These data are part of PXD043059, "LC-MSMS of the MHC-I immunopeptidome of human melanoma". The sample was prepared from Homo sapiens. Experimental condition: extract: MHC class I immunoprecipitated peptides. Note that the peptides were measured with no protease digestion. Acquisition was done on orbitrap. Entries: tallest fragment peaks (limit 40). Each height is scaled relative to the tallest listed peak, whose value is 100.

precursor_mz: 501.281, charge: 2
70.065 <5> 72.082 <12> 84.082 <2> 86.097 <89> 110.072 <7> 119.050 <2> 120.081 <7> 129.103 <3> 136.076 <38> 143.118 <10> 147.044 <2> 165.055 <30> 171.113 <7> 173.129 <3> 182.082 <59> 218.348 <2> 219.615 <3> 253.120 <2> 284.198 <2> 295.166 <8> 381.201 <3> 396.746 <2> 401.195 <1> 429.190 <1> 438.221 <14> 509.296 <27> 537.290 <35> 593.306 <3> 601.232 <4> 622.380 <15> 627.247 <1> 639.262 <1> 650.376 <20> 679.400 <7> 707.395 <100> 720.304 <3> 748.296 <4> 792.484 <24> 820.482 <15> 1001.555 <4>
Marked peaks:
* 72.082 = Imm-V
* 86.097 = Imm-L/I
* 110.072 = Imm-H
* 136.076 = Imm-Y
* 143.118 = int LG-28
* 171.113 = int LG
* 182.082 = y1
* 219.615 = b4(2+)
* 284.198 = int LGL
* 295.166 = y2
* 381.201 = b3
* 438.221 = b4
* 509.296 = a5
* 537.290 = b5
* 622.380 = a6
* 650.376 = b6
* 679.400 = a7
* 707.395 = b7
* 792.484 = a8
* 820.482 = b8
* 1001.555 = parent
Likeliest peptide: RSHGVLGLY (99%)
Modified residues: none | Chemical formula: C45H72N14O12 | Bond coverage: 6 of 8 | Protein's organism: Homo sapiens | Measured neutral mass: 1000.547 Da